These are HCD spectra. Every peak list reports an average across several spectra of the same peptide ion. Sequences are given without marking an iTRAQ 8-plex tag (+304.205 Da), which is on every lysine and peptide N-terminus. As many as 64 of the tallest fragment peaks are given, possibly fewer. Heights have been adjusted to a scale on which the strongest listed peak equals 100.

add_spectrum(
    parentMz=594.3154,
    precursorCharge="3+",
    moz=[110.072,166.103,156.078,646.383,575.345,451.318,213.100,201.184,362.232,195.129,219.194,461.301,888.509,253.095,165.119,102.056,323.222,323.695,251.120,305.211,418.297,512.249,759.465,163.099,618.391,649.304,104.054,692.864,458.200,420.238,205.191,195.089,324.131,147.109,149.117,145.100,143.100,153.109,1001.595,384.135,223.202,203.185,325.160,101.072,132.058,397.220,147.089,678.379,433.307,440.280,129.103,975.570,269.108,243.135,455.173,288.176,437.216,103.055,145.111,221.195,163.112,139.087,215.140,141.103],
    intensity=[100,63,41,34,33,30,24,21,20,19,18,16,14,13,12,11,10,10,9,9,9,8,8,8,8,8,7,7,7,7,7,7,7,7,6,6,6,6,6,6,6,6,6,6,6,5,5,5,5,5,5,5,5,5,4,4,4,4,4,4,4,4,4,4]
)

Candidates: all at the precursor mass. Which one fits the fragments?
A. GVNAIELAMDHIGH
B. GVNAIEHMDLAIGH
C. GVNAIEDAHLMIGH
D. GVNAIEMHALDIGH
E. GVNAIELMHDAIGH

Pick E, GVNAIELMHDAIGH. Count of matched b and y ions: 9 for A, 10 for B, 8 for C, 8 for D and 14 for E.

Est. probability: 0.99
Annotation:
102.056 → E immonium
104.054 → M immonium
110.072 → H immonium
156.078 → y1
195.089 → y2-18
213.100 → y2
215.140 → internal IE-28
243.135 → internal IE
253.095 → internal HD
269.108 → internal MH
305.211 → cleaved tag
324.131 → internal HDA
325.160 → y6(2+)
362.232 → b1
384.135 → internal MHD
397.220 → y4
433.307 → a2
437.216 → internal HDAI
455.173 → internal MHDA
461.301 → b2
512.249 → y5
575.345 → b3
618.391 → a4
646.383 → b4
649.304 → y6
692.864 → b10(2+)
759.465 → b5
888.509 → b6
1001.595 → b7